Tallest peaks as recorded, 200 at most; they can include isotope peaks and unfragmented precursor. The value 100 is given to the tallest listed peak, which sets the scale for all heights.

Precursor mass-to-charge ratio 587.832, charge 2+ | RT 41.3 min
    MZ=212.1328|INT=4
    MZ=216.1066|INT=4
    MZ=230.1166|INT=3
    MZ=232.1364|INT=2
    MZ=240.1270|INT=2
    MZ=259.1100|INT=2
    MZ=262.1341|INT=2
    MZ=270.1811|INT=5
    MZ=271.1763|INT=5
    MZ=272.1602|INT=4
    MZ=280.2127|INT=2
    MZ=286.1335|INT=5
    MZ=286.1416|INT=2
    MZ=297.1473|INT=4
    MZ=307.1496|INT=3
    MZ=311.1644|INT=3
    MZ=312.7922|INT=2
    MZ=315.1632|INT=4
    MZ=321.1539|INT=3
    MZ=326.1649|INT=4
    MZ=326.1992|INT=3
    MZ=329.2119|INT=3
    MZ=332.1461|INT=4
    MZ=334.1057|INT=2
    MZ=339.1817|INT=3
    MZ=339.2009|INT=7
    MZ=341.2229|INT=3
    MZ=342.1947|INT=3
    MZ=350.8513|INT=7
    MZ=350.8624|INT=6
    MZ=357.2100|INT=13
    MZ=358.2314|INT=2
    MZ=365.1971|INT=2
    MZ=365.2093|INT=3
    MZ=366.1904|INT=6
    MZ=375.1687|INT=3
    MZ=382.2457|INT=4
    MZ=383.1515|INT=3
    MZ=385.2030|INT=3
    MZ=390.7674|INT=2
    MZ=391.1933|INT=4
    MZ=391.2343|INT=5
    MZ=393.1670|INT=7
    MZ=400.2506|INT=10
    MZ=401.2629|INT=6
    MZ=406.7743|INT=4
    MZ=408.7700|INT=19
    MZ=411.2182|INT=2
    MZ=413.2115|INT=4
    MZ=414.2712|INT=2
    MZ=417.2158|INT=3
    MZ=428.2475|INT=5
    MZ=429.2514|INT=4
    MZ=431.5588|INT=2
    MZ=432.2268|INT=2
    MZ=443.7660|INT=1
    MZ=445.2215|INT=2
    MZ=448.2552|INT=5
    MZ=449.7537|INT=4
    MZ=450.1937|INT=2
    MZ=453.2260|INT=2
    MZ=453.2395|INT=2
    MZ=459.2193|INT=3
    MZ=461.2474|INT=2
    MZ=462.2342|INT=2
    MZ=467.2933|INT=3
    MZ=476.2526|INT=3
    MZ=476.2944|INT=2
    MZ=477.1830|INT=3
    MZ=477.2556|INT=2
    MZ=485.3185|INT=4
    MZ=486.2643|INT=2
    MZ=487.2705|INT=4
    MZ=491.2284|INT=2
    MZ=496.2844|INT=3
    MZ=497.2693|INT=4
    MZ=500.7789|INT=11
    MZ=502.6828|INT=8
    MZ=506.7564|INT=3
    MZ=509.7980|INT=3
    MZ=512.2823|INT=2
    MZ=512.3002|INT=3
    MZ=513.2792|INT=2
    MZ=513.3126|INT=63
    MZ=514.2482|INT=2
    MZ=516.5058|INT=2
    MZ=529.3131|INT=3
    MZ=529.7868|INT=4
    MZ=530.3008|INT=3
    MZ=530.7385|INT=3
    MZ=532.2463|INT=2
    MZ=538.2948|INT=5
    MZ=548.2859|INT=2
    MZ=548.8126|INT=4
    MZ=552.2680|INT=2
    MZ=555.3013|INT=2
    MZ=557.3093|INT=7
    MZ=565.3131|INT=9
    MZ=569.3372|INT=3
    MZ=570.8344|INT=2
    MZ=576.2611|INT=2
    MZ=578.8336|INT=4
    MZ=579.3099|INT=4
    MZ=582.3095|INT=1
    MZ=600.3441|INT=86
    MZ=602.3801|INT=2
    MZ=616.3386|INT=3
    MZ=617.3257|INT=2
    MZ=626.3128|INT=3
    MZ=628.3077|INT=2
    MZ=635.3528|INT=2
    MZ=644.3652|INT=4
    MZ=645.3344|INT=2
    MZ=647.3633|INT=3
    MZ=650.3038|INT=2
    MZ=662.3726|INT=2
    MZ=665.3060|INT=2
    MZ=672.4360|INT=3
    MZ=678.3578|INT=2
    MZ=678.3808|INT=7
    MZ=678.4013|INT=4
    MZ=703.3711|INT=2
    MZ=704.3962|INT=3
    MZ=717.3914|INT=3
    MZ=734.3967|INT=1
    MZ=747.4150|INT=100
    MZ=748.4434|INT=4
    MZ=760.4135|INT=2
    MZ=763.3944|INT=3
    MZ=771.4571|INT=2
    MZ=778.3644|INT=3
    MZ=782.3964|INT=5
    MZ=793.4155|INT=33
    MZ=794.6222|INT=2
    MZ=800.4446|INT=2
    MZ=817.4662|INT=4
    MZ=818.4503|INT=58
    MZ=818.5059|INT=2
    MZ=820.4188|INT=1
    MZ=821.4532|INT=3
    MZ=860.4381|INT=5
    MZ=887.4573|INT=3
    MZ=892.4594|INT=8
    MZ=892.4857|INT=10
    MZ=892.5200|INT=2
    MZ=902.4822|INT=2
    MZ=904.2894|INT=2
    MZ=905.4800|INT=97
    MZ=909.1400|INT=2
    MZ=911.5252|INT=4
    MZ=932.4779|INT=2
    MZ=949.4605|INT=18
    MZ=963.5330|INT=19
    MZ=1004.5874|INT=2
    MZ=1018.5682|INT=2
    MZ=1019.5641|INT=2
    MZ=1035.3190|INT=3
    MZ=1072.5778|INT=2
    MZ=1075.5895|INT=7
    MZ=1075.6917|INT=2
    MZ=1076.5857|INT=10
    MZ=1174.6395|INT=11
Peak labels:
232.1364 y2
513.3126 y5
600.3441 y6
747.4150 y7
818.4503 y8
905.4800 y9
453.2395 y9 2+
1018.5682 y10
1075.5895 y11
538.2948 y11 2+
270.1811 b3
357.2100 b4
428.2475 b5
496.2844 y5-NH3
365.2093 y7-H2O 2+
800.4446 y8-H2O
887.4573 y9-H2O
500.7789 y10-H2O 2+
529.7868 y11-NH3 2+
339.2009 b4-H2O
557.3093 b6-H2O
400.2506 a5
578.8336 parent-H2O 2+
579.3099 parent-NH3 2+
272.1602 internal LSA
1019.5641 y10 iso1
Putative peptide: VGLSAFSPLAGR, 99%
Modifications: none; Elemental formula: C53H87N15O15; Calculated mass: 1173.6506 Da; Matched intensity: 50%; Bond coverage: 8 of 11; Precursor neutral mass: 1173.649 Da

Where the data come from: This one is from Caulobacter vibrioides NA1000. Experimental condition: strain: NA1000; medium: PYE. Digestion protease: trypsin. Spectra were acquired on timsTOF Pro.